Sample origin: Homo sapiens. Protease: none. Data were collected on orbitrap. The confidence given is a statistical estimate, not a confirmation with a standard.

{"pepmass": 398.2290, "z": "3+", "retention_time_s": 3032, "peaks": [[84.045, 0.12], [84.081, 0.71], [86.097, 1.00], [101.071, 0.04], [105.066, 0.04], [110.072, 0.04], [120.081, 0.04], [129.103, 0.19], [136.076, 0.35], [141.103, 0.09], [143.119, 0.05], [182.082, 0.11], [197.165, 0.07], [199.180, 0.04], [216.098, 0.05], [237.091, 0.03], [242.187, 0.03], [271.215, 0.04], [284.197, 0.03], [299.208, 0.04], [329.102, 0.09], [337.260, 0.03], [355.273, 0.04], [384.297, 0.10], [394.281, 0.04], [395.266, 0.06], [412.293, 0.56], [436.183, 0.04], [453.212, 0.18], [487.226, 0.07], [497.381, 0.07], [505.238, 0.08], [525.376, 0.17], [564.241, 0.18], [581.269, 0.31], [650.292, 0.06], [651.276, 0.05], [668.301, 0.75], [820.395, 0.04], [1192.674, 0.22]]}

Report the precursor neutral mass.
1191.665 Da, calculated as (m/z − 1.00728) × 3.

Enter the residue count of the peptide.
Peptide length = 10 residues.

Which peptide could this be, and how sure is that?
KLIGISQRDY
Est. probability: 0.99

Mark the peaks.
  182.082 y1
  453.212 y3
  581.269 y4
  668.301 y5
  242.187 b2
  355.273 b3
  412.293 b4
  525.376 b5
  436.183 y3-NH3
  564.241 y4-NH3
  650.292 y5-H2O
  651.276 y5-NH3
  820.395 y7-H2O
  337.260 b3-H2O
  394.281 b4-H2O
  395.266 b4-NH3
  384.297 a4
  497.381 a5
  1192.674 precursor
  216.098 internal-SQ
  284.197 internal-LIG
  487.226 internal-SQRD
  84.045 Q-NH3 immonium
  84.081 K-NH3 immonium
  86.097 L/I immonium
  101.071 Q immonium
  136.076 Y immonium